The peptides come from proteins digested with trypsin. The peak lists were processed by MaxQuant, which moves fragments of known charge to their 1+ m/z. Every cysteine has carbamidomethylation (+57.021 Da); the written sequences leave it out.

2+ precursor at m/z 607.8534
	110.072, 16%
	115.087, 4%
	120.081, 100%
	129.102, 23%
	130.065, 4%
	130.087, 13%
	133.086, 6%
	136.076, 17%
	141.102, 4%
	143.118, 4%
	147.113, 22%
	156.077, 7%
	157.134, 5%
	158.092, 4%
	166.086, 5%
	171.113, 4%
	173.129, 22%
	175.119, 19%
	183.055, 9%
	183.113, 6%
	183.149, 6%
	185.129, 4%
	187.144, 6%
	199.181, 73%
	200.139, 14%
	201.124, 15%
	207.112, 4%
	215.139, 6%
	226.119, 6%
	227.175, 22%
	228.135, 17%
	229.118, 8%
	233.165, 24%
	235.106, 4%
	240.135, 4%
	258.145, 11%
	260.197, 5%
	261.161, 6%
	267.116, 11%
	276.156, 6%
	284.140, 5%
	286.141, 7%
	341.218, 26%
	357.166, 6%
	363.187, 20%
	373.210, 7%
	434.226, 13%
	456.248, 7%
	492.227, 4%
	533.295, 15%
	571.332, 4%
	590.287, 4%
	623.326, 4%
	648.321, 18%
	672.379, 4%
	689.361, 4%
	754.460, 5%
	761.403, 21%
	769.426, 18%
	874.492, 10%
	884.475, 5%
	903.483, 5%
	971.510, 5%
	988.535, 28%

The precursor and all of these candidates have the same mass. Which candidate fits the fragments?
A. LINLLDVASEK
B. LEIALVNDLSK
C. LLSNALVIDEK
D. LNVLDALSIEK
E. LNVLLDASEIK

Option A.

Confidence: 0.99
What each peak is:
129.102 → y1-H2O
130.087 → y1-NH3
147.113 → y1
199.181 → a2
227.175 → b2
258.145 → y2-H2O
276.156 → y2
286.141 → internal-DVA
341.218 → b3
363.187 → y3
434.226 → y4
456.248 → internal-NLLD
533.295 → y5
648.321 → y6
761.403 → y7
874.492 → y8
971.510 → y9-NH3
988.535 → y9